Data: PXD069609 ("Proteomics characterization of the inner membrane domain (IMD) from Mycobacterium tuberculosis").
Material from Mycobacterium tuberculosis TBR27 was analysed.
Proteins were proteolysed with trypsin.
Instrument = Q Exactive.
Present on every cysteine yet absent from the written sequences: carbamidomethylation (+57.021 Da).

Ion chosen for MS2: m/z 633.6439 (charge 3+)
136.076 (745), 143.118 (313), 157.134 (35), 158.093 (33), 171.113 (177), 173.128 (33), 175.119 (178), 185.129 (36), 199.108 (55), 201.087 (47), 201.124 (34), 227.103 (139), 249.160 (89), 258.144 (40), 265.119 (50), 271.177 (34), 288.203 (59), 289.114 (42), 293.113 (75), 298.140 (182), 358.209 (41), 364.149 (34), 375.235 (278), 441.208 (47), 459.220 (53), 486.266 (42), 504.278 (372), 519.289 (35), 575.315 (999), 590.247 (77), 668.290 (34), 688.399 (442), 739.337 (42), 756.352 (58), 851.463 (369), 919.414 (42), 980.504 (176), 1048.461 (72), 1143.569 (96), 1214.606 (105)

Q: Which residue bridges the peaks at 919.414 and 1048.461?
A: Spacing 129.047 -> glutamate (E), residue mass 129.043.

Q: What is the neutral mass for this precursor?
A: Mass (neutral) 1897.910 Da, computed as (m/z − 1.00728) × 3.

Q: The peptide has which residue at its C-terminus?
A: Arginine, written R.

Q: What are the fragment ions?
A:
immonium Y	136.076
a2	143.118
LA-CO internal	157.134
y1-NH3	158.093
b2	171.113
SI-CO internal	173.128
y1	175.119
LA internal	185.129
PE-CO internal	199.108
EA internal	201.087
SI internal	201.124
PE internal	227.103
b3	258.144
YE-CO internal	265.119
y2-NH3	271.177
y2	288.203
SSN internal	289.114
YE internal	293.113
PEA internal	298.140
y3-NH3	358.209
EAY internal	364.149
y3	375.235
b5-H2O	441.208
b5	459.220
y4-H2O	486.266
y4	504.278
y5	575.315
PEAYE internal	590.247
b7-NH3	668.290
y6	688.399
b8	756.352
y7	851.463
b9	919.414
y8	980.504
b10	1048.461
y9	1143.569
y10	1214.606

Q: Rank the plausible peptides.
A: AVSSNPEAYEYLAESIR
Confidence: 0.99